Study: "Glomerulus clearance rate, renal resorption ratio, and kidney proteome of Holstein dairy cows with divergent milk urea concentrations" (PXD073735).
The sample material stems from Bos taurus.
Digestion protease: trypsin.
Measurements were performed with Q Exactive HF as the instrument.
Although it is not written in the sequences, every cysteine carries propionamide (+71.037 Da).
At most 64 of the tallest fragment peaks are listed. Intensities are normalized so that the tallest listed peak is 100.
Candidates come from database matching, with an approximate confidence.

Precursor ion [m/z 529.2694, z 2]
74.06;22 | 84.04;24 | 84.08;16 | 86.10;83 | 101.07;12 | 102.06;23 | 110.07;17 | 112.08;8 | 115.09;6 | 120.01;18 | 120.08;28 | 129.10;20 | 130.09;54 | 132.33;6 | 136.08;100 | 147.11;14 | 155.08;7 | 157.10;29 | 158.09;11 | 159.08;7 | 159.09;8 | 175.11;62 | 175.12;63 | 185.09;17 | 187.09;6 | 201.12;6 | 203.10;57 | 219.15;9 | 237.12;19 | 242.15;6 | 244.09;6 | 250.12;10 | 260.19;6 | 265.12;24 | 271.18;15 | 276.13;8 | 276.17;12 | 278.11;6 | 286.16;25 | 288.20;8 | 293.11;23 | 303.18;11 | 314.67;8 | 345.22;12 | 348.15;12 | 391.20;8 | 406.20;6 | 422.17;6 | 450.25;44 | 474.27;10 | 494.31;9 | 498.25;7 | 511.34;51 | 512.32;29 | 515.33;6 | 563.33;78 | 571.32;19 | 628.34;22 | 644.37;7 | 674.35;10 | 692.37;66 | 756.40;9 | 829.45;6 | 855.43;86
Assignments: 175.12 -> y1 +R | 303.18 -> y2 +Q | 450.25 -> y3 +F | 563.33 -> y4 +I | 692.37 -> y5 +E | 855.43 -> y6 +Y | 203.10 -> b2 +TT | 158.09 -> y1-NH3 | 185.09 -> b2-H2O | 348.15 -> b3-H2O | 74.06 -> a1 | 175.11 -> a2 | 237.12 -> internal TY-CO | 265.12 -> internal TY | 276.13 -> internal FQ | 293.11 -> internal YE | 406.20 -> internal YEI | 84.04 -> Imm-E-H2O | 86.10 -> Imm-L/I | 101.07 -> Imm-Q | 102.06 -> Imm-E | 120.08 -> Imm-F | 136.08 -> Imm-Y
Best match: TTYEIFQR
Conf.: 99%
Modifications: none; Formula: C48H72N12O15; Calculated mass: 1056.5240 Da; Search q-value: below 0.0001; Neutral mass: 1056.524 Da; Residues whose order the peaks leave open: none
Probable co-eluting peptide: AWDQEAEGAGPELGR (3+, m/z 529.25): 345.22 -> y3 | 474.27 -> y4 | 571.32 -> y5 | 628.34 -> y6 | 756.40 -> y8